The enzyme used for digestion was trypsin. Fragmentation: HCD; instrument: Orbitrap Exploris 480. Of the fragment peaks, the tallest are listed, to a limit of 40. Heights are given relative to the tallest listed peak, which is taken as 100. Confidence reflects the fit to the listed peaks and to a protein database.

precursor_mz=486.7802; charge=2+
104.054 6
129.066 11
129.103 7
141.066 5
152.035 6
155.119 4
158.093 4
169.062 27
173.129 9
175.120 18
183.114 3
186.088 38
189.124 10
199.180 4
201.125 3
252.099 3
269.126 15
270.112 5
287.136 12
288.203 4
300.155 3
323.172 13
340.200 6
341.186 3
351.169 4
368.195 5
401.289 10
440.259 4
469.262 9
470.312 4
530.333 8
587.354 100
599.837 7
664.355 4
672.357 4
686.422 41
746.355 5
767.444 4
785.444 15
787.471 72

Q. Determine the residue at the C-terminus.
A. Arginine, symbol R.

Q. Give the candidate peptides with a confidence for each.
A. GQTVGELIR (0.99)

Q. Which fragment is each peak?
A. 175.120 is y_1 +R; 288.203 is y_2 +I; 401.289 is y_3 +L; 530.333 is y_4 +E; 587.354 is y_5 +G; 686.422 is y_6 +V; 787.471 is y_7 +T; 186.088 is b_2 +GQ; 287.136 is b_3 +T; 169.062 is b_2-NH3; 269.126 is b_3-H2O; 270.112 is b_3-NH3; 368.195 is b_4-H2O; 158.093 is a_2; 173.129 is internal-TV-CO; 183.114 is internal-TV-H2O; 201.125 is internal-TV; 300.155 is internal-GEL